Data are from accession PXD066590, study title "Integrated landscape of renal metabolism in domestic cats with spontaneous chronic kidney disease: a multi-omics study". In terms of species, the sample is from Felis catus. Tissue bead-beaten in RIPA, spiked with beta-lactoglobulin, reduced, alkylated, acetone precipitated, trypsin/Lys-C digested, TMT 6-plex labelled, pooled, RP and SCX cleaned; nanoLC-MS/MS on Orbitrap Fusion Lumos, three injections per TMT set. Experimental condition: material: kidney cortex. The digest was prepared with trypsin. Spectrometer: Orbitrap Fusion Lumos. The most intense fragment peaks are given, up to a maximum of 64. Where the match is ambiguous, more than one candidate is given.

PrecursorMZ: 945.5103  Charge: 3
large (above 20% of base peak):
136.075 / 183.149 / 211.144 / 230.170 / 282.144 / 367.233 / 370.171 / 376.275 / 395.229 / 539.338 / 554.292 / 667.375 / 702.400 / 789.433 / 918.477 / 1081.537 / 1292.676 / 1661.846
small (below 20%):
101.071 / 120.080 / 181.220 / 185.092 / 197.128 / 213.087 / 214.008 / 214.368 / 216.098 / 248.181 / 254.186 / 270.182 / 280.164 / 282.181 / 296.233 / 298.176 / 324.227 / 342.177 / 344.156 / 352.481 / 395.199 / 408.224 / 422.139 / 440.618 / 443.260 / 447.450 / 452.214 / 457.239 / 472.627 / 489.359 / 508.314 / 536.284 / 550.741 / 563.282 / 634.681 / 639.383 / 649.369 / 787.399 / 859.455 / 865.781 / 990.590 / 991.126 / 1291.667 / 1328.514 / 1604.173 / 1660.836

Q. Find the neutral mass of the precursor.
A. The m/z less the proton mass (1.00728), all multiplied by 3, is 2833.509 Da.

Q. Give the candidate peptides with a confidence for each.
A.
#1 [+42.0106]-AAPLIPLSQQIPTGNPLYESYYK[+229.1629] [almost certain, 99%]

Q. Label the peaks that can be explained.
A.
101.07  imm Q
136.08  imm Y
183.15  PL-CO internal
185.09  b2
211.14  PL internal
216.10  SQ internal
230.17  tag ion
280.16  PLS-H2O internal
282.14  b3
282.18  APL internal
298.18  PLS internal
324.23  PLI internal
344.16  SQQ internal
367.23  a4
370.17  PTGN internal
376.28  y1
395.23  b4
457.24  LSQQ internal
508.31  b5
539.34  y2
554.29  PLSQQ internal
667.38  PLSQQI internal
702.40  y3
789.43  y4
918.48  y5
1081.54  y6
1291.67  y8
1660.84  y12

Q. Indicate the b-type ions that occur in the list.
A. b2, b3, b4 and b5.

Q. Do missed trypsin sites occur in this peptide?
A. Count: 0.

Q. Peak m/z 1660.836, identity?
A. Ion y12 is the peak at m/z 1660.836: the last 12 residues (PTGNPLYESYYK), charge 1+.

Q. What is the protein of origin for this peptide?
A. Epidermal growth factor receptor pathway substrate 15 like 1 (EPS15L1, A0ABI8APC0), residues 94 to 116.